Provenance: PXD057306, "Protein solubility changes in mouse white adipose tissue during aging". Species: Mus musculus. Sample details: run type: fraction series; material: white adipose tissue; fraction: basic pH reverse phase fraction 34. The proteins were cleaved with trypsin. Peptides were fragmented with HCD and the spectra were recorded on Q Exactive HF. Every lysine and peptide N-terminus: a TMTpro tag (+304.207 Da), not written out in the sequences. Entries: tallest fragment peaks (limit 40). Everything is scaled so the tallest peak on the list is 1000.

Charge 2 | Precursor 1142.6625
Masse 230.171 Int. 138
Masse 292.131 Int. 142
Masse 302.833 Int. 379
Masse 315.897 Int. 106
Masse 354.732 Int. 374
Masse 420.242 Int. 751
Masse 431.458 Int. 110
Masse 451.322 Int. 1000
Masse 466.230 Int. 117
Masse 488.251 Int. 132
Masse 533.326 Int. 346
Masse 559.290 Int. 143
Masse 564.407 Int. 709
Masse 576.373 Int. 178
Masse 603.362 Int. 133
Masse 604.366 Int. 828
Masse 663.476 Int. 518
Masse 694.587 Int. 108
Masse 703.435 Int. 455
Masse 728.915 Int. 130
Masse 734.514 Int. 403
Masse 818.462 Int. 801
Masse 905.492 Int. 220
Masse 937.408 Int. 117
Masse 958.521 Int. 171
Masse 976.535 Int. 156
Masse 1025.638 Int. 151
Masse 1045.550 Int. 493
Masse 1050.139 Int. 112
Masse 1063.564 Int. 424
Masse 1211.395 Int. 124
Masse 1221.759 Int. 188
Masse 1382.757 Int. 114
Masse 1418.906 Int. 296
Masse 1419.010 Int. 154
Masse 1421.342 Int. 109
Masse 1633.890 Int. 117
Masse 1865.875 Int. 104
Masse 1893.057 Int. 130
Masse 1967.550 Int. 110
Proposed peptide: DLAVDSASPVYQAVIK
Conf.: high, 99%
Modifications: only the fixed ones | Molecular formula: C91[13C]14H172N20[15N]4O31 | Precursor mass error: +5.8 ppm | Matched intensity: 73%
Peak annotations: 451.322 y(1) | 604.366 b(3) | 818.462 b(5) | 420.242 b(1) | 564.407 y(2) | 663.476 y(3) | 1045.550 b(8)-18 | 703.435 b(4) | 1063.564 b(8) | 734.514 y(4) | 533.326 b(2) | 905.492 b(6) | 1221.759 y(8) | 576.373 a(3) | 958.521 b(7)-18 | 976.535 b(7) | 1025.638 y(6) | 559.290 int PVYQA | 292.131 int YQ | 488.251 int PVYQ